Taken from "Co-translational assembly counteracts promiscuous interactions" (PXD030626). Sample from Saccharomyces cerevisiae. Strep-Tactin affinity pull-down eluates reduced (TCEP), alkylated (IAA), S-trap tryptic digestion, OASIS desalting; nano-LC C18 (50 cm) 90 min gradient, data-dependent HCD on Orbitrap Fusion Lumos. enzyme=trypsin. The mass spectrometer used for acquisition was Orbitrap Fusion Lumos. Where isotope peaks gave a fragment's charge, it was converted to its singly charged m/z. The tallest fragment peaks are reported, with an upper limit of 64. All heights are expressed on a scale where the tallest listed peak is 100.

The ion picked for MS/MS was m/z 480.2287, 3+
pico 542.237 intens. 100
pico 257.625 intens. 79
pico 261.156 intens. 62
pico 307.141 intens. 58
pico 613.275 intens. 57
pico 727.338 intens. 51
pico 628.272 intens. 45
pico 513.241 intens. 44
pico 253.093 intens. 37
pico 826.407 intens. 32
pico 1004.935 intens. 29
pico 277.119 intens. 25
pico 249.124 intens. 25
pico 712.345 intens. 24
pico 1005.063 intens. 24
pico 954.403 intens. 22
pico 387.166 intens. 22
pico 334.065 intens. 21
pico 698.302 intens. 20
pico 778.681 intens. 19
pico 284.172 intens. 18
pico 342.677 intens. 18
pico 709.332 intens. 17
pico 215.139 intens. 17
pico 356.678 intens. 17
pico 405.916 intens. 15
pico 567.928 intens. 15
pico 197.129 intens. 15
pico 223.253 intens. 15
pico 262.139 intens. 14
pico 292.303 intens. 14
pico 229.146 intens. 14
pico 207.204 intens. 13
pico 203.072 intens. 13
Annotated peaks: [(261.156, "y2"), (513.241, "y4"), (628.272, "y5"), (727.338, "y6"), (826.407, "y7"), (277.119, "b2"), (542.237, "b4"), (613.275, "b5"), (307.141, "b5 2+"), (712.345, "b6"), (356.678, "b6 2+"), (709.332, "y6-H2O"), (387.166, "b3-H2O"), (249.124, "a2"), (253.093, "internal-DH")]
Possible peptides:
1) (+26)-YSQHAVVDHDNK	probable
Mods: an acetaldehyde adduct on the N-terminus
Calculated mass: 1437.6637 Da
Explained intensity: 61%
Source protein: Nucleoporin NUP159 (NUP159, P40477)
Location: 979-990
Organism: Saccharomyces cerevisiae
Order not fixed by the main ion series: Y1-S2, Q3-H4, H9-D10, N11-K12